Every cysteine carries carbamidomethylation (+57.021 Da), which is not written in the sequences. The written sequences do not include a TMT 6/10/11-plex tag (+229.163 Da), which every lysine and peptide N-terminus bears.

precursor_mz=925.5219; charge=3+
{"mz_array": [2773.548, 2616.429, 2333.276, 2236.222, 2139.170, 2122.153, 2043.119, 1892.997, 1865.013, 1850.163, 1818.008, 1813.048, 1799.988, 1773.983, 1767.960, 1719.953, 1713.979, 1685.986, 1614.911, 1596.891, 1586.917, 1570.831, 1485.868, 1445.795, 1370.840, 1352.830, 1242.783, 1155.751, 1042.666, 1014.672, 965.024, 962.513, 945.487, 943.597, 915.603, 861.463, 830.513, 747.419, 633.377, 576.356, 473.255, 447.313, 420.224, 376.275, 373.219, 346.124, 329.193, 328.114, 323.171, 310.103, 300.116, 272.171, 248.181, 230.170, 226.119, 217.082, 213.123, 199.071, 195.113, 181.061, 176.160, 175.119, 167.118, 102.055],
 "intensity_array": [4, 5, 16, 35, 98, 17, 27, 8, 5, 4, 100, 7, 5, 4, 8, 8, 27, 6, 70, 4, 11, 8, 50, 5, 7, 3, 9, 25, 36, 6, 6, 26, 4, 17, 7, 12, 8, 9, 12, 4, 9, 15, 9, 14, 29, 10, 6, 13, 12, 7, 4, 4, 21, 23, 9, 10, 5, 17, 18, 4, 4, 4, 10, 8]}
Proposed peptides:
1) QDKIVISQDEVVTNNGEAK (0.99)
Elemental formula: C111[13C]12H207N28[15N]3O40 | Calculated mass: 2773.5430 Da | Share of listed intensity explained: 43% | Bonds covered: 17 of 18 | Source protein: Mucin-6 (MUC6, Q6W4X9) | Protein positions: 460-478 | Measured neutral mass: 2773.544 Da
Peak annotations: 102.055 immonium E, 230.170 intact tag, 376.275 y1, 447.313 y2, 473.255 b2, 576.356 y3, 633.377 y4, 747.419 y5, 830.513 b3, 861.463 y6, 915.603 a4, 943.597 b4, 945.487 y7-17, 962.513 y7, 1014.672 a5, 1042.666 b5, 1155.751 b6, 1242.783 b7, 1352.830 b8-18, 1370.840 b8, 1485.868 b9, 1586.917 a10, 1596.891 b10-18, 1614.911 b10, 1685.986 a11, 1713.979 b11, 1813.048 b12

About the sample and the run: Organism of origin: Homo sapiens. Sample details: material: esophageal biopsy; multiplexed: Barrett's esophagus, paired adjacent normal and non-Barrett's control biopsies. enzyme=trypsin. Data were collected on Q Exactive HF-X. Charge deconvolution was applied to those fragments whose charge was readable.